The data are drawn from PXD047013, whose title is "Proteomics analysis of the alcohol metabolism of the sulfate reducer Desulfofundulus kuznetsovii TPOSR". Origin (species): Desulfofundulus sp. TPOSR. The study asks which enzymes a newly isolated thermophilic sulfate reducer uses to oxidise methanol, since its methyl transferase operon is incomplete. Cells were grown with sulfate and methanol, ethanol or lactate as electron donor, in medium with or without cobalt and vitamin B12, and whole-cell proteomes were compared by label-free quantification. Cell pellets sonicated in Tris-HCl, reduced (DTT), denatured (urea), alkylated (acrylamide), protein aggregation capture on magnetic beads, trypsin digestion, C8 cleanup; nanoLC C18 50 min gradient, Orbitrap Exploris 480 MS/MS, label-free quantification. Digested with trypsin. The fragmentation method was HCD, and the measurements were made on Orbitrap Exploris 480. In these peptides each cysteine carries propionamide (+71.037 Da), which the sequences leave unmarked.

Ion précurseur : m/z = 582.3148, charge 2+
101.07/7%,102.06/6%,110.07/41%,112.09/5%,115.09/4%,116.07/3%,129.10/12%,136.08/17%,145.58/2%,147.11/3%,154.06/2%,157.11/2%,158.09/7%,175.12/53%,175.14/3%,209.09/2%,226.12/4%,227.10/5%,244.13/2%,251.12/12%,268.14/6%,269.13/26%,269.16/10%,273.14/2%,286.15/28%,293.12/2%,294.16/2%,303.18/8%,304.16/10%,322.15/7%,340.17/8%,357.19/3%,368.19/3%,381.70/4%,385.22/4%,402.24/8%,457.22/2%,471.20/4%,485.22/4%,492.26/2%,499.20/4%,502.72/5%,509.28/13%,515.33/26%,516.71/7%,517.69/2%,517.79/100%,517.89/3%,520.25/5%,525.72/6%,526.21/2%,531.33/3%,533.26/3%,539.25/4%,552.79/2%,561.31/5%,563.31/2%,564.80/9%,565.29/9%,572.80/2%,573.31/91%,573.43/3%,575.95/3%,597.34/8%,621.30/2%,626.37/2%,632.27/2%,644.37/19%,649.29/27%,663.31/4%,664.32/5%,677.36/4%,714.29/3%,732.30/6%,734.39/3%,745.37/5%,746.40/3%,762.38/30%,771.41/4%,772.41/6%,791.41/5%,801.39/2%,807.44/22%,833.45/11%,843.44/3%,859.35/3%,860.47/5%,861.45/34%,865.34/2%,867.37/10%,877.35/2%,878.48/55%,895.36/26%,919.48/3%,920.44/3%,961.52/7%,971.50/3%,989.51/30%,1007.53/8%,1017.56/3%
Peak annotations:
- y1 +R, 175.12
- y2 +Q, 303.18
- y3 +V, 402.24
- y4 +L, 515.33
- y5 +E, 644.37
- y6 +Y, 807.44
- y7 +A, 878.48
- y8++ +R, 517.79
- b2 +ER, 286.15
- b3 +A, 357.19
- b4 +Y, 520.25
- b5 +E, 649.29
- b6 +L, 762.38
- b6++, 381.70
- b7 +V, 861.45
- b8 +Q, 989.51
- y1-H2O, 157.11
- y1-NH3, 158.09
- y3-NH3, 385.22
- y5-H2O, 626.37
- y7-H2O, 860.47
- y8-NH3, 1017.56
- y8-NH3++, 509.28
- b2-H2O, 268.14
- b2-NH3, 269.13
- b3-NH3, 340.17
- b5-NH3, 632.27
- b7-H2O, 843.44
- b8-H2O, 971.50
- a1, 102.06
- a4, 492.26
- a5, 621.30
- a7, 833.45
- precursor-H2O++, 573.31
- internal-YE, 293.12
- imm Q, 101.07
- imm R-NH3, 112.09
- imm Y, 136.08
Assignment: ERAYELVQR (prob. 0.99)
Elemental formula: C50H82N16O16
Error: +4.8 ppm
Order not shown by the fragments: none